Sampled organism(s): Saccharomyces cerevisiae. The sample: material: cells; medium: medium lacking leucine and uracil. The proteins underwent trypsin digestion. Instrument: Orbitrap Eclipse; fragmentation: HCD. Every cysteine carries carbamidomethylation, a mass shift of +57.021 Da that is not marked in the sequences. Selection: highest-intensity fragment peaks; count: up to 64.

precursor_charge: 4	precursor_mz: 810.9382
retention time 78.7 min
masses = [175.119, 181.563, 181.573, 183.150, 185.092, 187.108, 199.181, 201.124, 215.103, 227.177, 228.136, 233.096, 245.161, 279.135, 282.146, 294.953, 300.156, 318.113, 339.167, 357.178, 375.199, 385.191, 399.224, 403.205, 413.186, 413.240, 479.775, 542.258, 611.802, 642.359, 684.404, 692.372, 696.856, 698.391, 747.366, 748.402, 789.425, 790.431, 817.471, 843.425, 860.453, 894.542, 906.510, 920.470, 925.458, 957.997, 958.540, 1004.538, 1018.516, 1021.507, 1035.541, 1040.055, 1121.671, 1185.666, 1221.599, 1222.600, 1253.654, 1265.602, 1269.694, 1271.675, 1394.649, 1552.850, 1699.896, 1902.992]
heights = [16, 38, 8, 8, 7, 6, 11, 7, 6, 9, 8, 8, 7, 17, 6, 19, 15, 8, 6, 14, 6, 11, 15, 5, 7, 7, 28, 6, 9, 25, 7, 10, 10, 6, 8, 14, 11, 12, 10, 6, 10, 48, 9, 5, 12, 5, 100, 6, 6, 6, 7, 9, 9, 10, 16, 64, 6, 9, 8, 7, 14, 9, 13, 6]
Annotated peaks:
y1 175.119
a2 233.096
b3 318.113
internal GEK(+42.01)-H2O 339.167
internal GEK(+42.01) 357.178
b4-H2O 413.186
y8^2 479.775
y6-CH4SO 684.404
y6 748.402
y8-CH4SO 894.542
y8 958.540
b9 1018.516
y10-CH4SO 1121.671
y10 1185.666
b15 1699.896
Possible sequences:
- EMGLFANVRPVK(+42.01)SVEGEK(+42.01)GK(+42.01)PIDM(+15.99)VIVR | 0.35
- something unlisted | 0.65
Measured neutral mass: 3239.724 Da